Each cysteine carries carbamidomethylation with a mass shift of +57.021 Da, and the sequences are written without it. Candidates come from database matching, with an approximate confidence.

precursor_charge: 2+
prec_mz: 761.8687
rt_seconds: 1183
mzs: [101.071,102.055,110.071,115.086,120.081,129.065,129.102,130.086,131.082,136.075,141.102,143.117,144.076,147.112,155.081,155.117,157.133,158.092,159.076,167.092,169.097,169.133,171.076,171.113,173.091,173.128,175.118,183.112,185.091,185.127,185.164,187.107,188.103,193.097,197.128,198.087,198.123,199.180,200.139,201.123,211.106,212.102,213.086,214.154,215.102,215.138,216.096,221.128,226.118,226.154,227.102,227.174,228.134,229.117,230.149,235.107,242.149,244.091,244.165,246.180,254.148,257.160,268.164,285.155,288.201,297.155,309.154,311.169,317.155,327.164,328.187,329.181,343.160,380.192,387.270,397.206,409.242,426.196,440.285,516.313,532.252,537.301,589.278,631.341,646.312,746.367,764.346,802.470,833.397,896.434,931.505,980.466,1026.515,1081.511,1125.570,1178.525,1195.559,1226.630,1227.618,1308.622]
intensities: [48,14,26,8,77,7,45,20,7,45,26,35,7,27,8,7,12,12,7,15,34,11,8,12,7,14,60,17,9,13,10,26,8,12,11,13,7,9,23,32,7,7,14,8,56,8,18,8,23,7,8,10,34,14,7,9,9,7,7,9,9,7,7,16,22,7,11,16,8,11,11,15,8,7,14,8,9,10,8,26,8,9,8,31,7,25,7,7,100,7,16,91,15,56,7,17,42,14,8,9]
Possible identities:
#1 VDLNTFSDDEVLR [very strong]
Modifications: none
Intensity explained: 42%
Cleavages seen: 11 of 12
Fragment annotation:
Imm-E	102.055
Imm-F	120.081
y(1)-NH3	158.092
y(1)	175.118
a(2)	187.107
b(2)	215.102
y(2)	288.201
internal LNT-H2O	311.169
b(3)	328.187
internal LNT	329.181
internal DLN	343.160
y(3)	387.270
y(4)	516.313
y(9)-H2O²⁺	532.252
y(10)-H2O²⁺	589.278
y(5)	631.341
y(11)-NH3²⁺	646.312
y(6)	746.367
y(7)	833.397
y(8)	980.466
y(9)	1081.511
y(10)-NH3	1178.525
y(10)	1195.559

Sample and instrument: Protease used: trypsin. Precursors were fragmented using HCD; instrument: Q Exactive HF.